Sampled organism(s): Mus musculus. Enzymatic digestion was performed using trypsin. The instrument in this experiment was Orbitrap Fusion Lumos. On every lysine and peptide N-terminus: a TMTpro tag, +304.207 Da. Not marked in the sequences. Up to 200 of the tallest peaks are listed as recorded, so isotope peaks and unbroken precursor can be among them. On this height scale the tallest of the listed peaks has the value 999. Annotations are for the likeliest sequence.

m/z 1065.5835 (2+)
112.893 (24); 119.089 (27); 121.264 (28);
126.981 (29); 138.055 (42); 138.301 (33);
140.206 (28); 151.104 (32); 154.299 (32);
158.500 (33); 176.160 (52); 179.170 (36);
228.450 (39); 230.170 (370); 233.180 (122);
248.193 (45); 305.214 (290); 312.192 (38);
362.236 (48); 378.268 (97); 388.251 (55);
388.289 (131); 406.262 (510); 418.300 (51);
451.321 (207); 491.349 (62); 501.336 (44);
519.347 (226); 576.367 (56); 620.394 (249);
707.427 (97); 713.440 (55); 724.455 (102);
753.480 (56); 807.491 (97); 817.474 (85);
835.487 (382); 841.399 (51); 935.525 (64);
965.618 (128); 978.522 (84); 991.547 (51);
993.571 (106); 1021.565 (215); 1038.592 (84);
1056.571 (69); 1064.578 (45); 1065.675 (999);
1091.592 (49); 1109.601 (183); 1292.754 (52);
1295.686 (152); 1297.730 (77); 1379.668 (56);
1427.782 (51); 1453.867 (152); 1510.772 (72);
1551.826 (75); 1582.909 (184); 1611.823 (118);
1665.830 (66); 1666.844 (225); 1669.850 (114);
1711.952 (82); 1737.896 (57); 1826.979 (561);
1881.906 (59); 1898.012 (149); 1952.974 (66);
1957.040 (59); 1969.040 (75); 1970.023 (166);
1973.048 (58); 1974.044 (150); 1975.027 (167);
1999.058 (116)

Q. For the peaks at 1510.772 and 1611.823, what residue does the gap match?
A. The gap is 101.051, which matches threonine (T), residue mass 101.048.

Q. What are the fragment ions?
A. 1109.601 is y7, 1295.686 is y8 +W, 1510.772 is y10 +SQ, 1611.823 is y11 +T, 406.262 is b1 +T, 519.347 is b2 +I, 620.394 is b3 +T, 707.427 is b4 +S, 835.487 is b5 +Q, 1021.565 is b6 +W, 1453.867 is b7 +K, 1582.909 is b8 +E, 1711.952 is b9 +E, 1826.979 is b10 +D, 1898.012 is b11 +A, 1999.058 is b12 +T, 1091.592 is y7-H2O, 501.336 is b2-H2O, 817.474 is b5-H2O, 378.268 is a1, 491.349 is a2, 807.491 is a5, 993.571 is a6, 1056.571 is parent-H2O²⁺, 305.214 is cleaved tag

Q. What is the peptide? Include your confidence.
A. TITSQWKEEDATL
Posterior probability: 99%
Runners-up: n/a

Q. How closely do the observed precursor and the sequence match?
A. The deviation from the calculated m/z of 1065.5823 is +1.1 ppm.

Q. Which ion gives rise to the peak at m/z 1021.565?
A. m/z: 1021.565 | Ion: b6 | Description: the first 6 residues (TITSQW), charge 1+

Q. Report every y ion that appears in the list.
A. y7, y8, y10 and y11.